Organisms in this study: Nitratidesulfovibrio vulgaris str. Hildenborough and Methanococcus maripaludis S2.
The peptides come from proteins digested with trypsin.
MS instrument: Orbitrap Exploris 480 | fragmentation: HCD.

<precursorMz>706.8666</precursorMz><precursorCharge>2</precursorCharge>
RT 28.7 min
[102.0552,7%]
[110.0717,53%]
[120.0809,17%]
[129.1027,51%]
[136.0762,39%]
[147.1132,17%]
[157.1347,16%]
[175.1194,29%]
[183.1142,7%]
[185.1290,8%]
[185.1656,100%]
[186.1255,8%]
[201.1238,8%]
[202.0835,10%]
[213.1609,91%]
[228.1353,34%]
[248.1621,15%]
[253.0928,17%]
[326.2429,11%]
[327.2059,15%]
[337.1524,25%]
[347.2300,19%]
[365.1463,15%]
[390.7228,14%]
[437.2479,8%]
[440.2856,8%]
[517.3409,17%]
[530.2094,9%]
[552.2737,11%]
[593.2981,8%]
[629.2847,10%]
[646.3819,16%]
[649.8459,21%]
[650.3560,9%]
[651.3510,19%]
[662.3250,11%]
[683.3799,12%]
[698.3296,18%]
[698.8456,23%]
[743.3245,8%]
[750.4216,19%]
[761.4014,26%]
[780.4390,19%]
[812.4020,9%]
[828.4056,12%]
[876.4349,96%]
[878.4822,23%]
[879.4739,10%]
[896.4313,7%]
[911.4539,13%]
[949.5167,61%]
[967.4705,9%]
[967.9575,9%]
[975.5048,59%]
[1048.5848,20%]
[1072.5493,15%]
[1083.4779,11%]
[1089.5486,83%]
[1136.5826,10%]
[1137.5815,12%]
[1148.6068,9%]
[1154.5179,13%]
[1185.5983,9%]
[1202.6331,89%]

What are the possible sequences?
SGGYVAQVVDVYR
Conf.: 99%

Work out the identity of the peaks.
- imm(Y), 136.0762
- y1, 175.1194
- b3, 202.0835
- a4, 337.1524
- b4, 365.1463
- y3, 437.2479
- y4, 552.2737
- y5, 651.3510
- y6, 750.4216
- y7, 878.4822
- y8, 949.5167
- y9, 1048.5848

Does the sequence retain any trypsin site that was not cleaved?
No missed sites.

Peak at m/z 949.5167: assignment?
Identity of m/z 949.5167: y8 - the last 8 residues (AQVVDVYR), charge 1+.